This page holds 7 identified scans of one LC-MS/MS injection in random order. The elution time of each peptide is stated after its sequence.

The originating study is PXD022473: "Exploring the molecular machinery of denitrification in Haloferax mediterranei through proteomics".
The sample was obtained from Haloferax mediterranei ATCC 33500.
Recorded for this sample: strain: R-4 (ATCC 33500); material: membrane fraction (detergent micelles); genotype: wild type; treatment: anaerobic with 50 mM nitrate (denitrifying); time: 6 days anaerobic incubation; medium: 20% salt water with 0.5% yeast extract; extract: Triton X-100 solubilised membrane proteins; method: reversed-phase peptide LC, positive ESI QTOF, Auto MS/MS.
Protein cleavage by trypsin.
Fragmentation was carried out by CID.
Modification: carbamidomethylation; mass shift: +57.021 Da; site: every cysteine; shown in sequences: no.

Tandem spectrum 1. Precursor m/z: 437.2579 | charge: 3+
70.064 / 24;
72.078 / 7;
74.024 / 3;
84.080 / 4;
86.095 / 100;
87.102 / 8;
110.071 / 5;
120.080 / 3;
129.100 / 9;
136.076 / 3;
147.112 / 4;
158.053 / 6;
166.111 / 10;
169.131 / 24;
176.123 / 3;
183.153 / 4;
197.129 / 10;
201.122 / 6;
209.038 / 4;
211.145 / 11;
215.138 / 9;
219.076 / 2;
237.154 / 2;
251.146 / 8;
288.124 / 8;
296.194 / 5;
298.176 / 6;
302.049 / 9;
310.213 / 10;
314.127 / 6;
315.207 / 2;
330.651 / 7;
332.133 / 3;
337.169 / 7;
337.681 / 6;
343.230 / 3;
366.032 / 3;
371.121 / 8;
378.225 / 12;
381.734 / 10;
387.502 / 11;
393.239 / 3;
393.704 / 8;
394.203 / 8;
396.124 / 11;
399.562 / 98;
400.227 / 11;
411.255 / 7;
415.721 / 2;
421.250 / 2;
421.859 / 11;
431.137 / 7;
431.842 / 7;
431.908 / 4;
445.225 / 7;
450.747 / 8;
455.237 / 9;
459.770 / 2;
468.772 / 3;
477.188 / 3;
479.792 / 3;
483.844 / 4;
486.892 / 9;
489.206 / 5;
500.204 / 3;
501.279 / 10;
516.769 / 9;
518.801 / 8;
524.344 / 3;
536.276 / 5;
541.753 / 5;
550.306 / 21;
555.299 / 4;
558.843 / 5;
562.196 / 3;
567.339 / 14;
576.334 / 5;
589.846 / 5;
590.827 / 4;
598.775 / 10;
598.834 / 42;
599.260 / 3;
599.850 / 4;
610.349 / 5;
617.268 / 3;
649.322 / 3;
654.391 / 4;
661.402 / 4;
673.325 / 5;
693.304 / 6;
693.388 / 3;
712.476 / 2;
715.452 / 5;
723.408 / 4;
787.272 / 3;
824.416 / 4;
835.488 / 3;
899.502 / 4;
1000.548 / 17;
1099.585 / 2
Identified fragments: y1 (147.112), y4 (536.276), y5 (673.325), y5++ (337.169), y7 (899.502), y8 (1000.548), y9++ (550.306), y10++ (598.834), y10+++ (399.562), b2 (211.145), b3 (310.213), b4 (411.255), b5 (524.344), y3-CH4SO (343.230), int(PVT) (298.176), int(PVTLIH) (661.402), imm(P) (70.064), imm(V) (72.078), imm(K-NH3) (84.080), imm(L/I) (86.095), imm(H) (110.071)
Hits: {"LPVTLIHEM(+15.99)IK": "99%"}
tR = 58.9 min

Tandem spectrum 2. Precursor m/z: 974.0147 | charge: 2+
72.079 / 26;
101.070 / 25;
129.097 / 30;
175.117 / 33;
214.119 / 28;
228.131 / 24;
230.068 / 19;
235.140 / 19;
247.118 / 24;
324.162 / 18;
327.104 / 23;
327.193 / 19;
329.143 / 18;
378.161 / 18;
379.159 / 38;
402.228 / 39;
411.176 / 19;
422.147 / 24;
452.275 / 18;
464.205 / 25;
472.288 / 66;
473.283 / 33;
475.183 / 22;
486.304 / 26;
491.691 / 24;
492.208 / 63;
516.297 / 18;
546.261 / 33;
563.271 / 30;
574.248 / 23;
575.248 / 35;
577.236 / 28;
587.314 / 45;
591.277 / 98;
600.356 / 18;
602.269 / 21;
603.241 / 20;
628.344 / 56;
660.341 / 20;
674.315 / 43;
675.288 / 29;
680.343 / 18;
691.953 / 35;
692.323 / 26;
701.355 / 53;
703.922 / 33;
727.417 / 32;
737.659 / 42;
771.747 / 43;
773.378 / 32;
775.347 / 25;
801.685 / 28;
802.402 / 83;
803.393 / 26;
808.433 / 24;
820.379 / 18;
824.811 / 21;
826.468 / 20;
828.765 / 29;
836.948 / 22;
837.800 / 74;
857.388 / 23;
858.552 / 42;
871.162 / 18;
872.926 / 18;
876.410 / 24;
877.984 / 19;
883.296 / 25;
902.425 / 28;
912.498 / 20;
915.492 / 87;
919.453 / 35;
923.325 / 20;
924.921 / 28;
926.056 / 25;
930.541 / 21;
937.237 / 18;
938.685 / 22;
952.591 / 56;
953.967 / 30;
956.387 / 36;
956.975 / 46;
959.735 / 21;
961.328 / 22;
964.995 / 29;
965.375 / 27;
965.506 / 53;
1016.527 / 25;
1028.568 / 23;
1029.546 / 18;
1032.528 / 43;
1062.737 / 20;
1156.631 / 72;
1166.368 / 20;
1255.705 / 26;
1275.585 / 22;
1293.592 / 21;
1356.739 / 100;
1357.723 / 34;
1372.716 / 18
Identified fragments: y1 (175.117), y4 (472.288), y5 (587.314), y6 (701.355), y7 (802.402), y8 (915.492), y9 (1028.568), y10 (1156.631), y11 (1255.705), y11++ (628.344), y12 (1356.739), b3 (378.161), b4 (492.208), b5 (591.277), b6 (692.323), b8 (919.453), b9 (1032.528), b4-NH3 (475.183), b5-NH3 (574.248), b6-H2O (674.315), b6-NH3 (675.288), b7-H2O (773.378), b8-NH3 (902.425), a2 (235.140), prec-H2O++ (964.995), prec-NH3++ (965.506), int(DNV) (329.143), imm(V) (72.079), imm(Q) (101.070)
Hits: {"VYDNVTVQIITNDPTVR": "99%"}
tR = 70.5 min

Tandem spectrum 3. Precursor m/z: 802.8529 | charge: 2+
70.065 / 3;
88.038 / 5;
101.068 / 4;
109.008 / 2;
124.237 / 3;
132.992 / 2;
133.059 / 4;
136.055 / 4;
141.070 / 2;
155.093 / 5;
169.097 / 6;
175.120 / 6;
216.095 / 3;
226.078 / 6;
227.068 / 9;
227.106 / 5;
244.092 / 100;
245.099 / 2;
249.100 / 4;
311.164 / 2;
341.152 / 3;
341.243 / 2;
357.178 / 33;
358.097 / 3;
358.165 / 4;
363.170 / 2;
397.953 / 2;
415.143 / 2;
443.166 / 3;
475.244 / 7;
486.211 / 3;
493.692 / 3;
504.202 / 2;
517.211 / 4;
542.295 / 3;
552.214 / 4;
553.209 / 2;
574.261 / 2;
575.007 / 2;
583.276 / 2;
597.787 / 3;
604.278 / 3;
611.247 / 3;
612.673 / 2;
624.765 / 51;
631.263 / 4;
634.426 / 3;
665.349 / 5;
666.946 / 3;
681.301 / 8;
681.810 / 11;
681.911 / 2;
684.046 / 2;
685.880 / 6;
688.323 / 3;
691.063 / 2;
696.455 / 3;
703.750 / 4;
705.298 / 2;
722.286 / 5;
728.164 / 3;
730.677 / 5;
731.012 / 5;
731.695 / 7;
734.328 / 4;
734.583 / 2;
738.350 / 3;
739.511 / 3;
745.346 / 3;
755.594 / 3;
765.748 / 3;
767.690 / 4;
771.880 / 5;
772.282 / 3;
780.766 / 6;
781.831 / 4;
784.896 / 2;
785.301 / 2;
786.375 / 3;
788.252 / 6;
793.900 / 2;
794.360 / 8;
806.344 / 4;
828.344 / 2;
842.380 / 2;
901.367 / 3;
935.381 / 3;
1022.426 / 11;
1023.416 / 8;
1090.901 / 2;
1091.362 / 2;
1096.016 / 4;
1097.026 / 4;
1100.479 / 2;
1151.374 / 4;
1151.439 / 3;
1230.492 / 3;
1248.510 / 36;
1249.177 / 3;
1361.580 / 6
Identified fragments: y1 (175.120), y3 (475.244), y4 (604.278), y6 (806.344), y7 (935.381), y8 (1022.426), y9 (1151.439), y10 (1248.510), y10++ (624.765), y11 (1361.580), y11++ (681.301), b2 (244.092), b3 (357.178), b5 (583.276), y10-H2O (1230.492), b2-H2O (226.078), b2-NH3 (227.068), a1 (88.038), a2 (216.095), imm(P) (70.065)
Hits: {"DQLPESESDENWR": "90%"}
tR = 40.3 min

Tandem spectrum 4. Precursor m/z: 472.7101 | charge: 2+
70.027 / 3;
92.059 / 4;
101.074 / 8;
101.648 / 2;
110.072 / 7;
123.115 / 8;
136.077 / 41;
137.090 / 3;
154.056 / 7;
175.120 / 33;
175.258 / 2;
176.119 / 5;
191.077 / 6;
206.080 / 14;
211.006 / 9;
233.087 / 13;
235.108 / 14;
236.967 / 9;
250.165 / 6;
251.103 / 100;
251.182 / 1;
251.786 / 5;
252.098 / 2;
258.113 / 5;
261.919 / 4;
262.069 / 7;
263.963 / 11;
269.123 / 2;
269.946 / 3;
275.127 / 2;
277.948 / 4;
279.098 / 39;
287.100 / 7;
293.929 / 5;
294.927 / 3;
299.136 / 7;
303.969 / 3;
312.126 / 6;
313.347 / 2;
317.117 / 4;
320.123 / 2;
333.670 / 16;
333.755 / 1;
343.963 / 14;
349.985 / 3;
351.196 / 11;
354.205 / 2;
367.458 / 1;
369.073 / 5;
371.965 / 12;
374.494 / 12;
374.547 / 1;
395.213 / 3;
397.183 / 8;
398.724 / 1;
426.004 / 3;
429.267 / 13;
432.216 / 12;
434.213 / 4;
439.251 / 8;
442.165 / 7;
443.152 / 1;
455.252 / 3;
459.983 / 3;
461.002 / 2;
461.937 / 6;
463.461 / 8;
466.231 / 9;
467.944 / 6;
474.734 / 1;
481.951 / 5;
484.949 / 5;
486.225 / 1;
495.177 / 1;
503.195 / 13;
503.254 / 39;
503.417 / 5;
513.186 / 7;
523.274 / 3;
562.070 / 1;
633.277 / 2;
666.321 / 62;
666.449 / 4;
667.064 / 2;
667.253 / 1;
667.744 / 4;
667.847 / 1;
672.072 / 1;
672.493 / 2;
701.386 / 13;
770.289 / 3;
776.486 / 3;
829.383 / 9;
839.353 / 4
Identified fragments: y1 (175.120), y3 (432.216), y4 (503.254), y5 (666.321), y5++ (333.670), y6 (829.383), b2 (279.098), b3 (442.165), b6 (770.289), y4-NH3 (486.225), a2 (251.103), int(YA) (235.108), imm(Y) (136.077)
Hits: {"DYYAQER": "90%"}
tR = 15.0 min

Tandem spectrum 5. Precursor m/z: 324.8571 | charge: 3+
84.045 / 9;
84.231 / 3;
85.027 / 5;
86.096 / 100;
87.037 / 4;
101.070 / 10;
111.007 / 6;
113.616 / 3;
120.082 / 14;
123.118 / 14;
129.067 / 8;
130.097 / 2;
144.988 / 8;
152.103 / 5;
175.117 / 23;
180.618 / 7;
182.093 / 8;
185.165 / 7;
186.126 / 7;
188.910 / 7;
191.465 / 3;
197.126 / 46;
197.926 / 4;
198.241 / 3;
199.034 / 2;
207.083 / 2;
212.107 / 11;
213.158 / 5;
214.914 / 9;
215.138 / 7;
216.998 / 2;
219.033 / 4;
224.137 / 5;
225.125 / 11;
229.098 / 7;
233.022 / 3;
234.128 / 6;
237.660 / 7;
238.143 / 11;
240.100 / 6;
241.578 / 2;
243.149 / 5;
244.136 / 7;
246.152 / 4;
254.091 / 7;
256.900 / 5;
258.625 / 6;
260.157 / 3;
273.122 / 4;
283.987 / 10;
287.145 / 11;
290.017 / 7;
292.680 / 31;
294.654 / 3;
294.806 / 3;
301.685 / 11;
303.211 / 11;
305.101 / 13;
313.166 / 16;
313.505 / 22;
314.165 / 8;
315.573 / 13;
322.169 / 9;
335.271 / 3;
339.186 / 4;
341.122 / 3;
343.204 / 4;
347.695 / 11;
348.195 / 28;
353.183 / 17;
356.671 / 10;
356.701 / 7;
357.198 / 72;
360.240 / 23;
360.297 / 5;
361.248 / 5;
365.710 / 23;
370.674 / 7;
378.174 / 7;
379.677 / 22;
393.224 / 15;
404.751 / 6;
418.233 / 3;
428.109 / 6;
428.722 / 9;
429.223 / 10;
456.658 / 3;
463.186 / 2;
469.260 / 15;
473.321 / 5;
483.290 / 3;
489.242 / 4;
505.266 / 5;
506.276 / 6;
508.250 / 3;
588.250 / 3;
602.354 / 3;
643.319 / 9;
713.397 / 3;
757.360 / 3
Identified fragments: y1 (175.117), y2 (303.211), y3 (360.240), y3++ (180.618), y4 (473.321), y5 (602.354), y5++ (301.685), y6++ (365.710), y5-H2O++ (292.680), y6-NH3 (713.397), y6-H2O++ (356.701), y6-NH3++ (357.198), b2-H2O (225.125), b3-H2O (353.183), a2 (215.138), a3 (343.204), imm(E-H2O) (84.045), imm(L/I) (86.096), imm(Q) (101.070)
Hits: {"ELQEIGKR": "90%"}
tR = 16.0 min

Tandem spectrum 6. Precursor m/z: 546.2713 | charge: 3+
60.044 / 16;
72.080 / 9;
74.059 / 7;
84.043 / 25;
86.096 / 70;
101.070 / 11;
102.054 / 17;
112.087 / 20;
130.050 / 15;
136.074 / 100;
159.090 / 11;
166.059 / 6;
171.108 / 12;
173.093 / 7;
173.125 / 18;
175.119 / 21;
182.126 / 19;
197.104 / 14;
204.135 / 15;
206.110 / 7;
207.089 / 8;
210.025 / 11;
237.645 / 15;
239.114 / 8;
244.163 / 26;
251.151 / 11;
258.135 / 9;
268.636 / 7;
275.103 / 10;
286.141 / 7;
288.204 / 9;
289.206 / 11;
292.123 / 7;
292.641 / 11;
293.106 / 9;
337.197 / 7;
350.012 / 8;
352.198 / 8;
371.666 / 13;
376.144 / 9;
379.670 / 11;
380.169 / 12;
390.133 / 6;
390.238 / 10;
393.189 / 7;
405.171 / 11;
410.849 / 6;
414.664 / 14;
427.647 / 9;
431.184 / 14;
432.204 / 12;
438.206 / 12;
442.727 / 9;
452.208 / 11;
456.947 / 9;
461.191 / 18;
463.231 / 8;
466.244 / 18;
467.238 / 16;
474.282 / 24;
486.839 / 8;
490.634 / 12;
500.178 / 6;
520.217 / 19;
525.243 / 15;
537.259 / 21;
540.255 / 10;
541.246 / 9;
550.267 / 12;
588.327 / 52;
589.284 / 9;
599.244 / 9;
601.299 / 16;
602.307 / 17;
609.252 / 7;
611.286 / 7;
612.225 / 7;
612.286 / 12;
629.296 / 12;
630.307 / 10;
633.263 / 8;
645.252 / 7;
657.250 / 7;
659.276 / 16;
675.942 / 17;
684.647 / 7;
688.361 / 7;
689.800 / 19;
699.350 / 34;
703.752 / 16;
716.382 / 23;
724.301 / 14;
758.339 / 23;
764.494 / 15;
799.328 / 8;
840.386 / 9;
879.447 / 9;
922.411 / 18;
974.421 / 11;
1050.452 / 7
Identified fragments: y1 (175.119), y2 (288.204), y3 (474.282), y3++ (237.645), y4 (588.327), y5 (716.382), y6 (879.447), b2 (251.151), b4 (466.244), b5 (629.296), b6 (758.339), b6++ (379.670), b8++ (525.243), y5-NH3 (699.350), b5-H2O (611.286), b5-NH3 (612.286), b7-H2O++ (452.208), prec-H2O+++ (540.255), imm(S) (60.044), imm(E-H2O) (84.043), imm(L/I) (86.096), imm(Q) (101.070), imm(E) (102.054), imm(R-NH3) (112.087), imm(Y) (136.074), imm(W) (159.090)
Hits: {"IHSQYEYQNWLR": "99%"}
tR = 58.0 min

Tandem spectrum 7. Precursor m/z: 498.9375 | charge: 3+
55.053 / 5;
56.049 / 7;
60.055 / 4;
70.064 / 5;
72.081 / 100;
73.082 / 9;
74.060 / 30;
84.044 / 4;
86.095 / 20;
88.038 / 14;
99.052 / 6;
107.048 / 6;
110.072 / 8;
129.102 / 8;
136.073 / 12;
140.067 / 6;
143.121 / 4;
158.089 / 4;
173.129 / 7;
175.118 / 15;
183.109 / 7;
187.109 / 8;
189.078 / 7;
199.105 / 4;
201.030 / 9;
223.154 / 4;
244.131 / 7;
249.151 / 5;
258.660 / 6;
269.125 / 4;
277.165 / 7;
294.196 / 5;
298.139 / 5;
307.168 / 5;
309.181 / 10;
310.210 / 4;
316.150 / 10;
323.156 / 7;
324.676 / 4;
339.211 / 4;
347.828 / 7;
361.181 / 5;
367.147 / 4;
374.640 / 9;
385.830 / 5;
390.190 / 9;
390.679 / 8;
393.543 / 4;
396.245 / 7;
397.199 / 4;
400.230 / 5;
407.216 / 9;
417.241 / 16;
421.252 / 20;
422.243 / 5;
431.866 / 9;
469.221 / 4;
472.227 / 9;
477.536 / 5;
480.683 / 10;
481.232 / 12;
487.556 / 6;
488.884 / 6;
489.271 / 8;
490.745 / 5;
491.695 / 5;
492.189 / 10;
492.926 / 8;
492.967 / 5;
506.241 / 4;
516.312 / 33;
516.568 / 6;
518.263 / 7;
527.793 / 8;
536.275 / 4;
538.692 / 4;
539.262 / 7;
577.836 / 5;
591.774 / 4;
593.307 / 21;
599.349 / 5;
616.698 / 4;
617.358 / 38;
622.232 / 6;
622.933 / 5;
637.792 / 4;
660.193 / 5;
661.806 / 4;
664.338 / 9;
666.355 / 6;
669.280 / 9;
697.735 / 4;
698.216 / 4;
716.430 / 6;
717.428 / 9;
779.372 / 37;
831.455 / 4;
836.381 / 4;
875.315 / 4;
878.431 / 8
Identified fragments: y1 (175.118), y3 (417.241), y4 (516.312), y4++ (258.660), y5 (617.358), y5++ (309.181), y6 (716.430), y7 (831.455), b4 (421.252), b5 (536.275), b6 (593.307), b7 (664.338), b8 (779.372), b8++ (390.190), b9 (878.431), y5-H2O (599.349), b5-H2O (518.263), b10-H2O++ (481.232), a2 (223.154), a3 (294.196), prec-H2O+++ (492.926), int(DVT-H2O) (298.139), int(DVT) (316.150), imm(V) (72.081), imm(T) (74.060), imm(E-H2O) (84.044), imm(L/I) (86.095), imm(D) (88.038), imm(H) (110.072)
Hits: {"HLAVDGADVTVIER": "99%"}
tR = 54.0 min